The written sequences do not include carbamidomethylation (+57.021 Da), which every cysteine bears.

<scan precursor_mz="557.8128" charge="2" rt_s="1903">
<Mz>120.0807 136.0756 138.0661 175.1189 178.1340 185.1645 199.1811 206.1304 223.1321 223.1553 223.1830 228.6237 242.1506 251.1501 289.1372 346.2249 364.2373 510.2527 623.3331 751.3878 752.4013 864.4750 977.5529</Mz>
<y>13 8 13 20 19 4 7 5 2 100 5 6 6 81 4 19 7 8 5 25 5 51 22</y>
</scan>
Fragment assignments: immonium F (120.0807) | y1 (175.1189) | a2 (223.1553) | IQ internal (242.1506) | b2 (251.1501) | y2-NH3 (289.1372) | b3-H2O (346.2249) | b3 (364.2373) | y4 (510.2527) | y5 (623.3331) | y6 (751.3878) | y7 (864.4750) | y8 (977.5529)
Likeliest peptide: HLIQLGFMR [confident]
Calculated mass: 1113.6117 Da; Precursor error: -0.6 ppm; Cleavages seen: 6 of 8; Residues the ladder does not order: G6-M8

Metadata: The protein sample was treated with trypsin for digestion. Instrument: Q Exactive HF (fragmentation by HCD).